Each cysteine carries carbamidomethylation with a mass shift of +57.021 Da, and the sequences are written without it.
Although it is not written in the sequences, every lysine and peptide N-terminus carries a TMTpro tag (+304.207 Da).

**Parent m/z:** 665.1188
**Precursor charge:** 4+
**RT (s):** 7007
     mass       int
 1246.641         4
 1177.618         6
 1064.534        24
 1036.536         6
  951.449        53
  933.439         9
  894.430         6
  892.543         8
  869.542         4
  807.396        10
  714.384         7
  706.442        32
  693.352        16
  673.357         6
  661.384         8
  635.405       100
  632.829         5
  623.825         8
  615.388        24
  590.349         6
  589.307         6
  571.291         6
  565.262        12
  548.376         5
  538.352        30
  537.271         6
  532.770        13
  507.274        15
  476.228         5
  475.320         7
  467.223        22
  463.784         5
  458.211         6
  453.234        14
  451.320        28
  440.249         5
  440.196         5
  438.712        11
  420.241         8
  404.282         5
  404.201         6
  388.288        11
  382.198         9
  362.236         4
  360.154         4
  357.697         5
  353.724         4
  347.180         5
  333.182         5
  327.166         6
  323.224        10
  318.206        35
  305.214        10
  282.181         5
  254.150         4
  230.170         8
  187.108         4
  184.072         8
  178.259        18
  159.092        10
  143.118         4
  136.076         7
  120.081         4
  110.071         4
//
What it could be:
#1 DSWNSGIISVMSALSVAPSK	secure
Chemical formula: C105[13C]14H195N25[15N]4O36S
Calculated mass: 2656.4391 Da
Error: +2.6 ppm
Cleavages seen: 13 of 19
Protein match: MICOS complex subunit MIC13 (Micos13, Q8R404)
Taxon: Mus musculus
Observed mass: 2656.446 Da
Residues whose order the peaks leave open: S9-L14, S15-V16
Interpreted peaks: y1+ +K at 451.32, y2+ +S at 538.35, y3+ +P at 635.41, y3++ at 318.21, y4+ +A at 706.44, y4++ at 353.72, y6+ +SV at 892.54, b1+ +D at 420.24, b2+ +S at 507.27, b3+ +W at 693.35, b4+ +N at 807.40, b5+ +S at 894.43, b6+ +G at 951.45, b7+ +I at 1064.53, b8+ +I at 1177.62, b6-H2O+ at 933.44, b9-H2O+ at 1246.64, a7+ at 1036.54, int(SV) at 187.11, Imm-W at 159.09, whole tag at 305.21

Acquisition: In terms of species, the sample is from Mus musculus. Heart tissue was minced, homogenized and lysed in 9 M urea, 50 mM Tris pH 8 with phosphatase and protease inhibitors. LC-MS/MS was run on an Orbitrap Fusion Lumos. The sample: material: heart. Cleavage enzyme: trypsin. Measured on Orbitrap Fusion Lumos (HCD).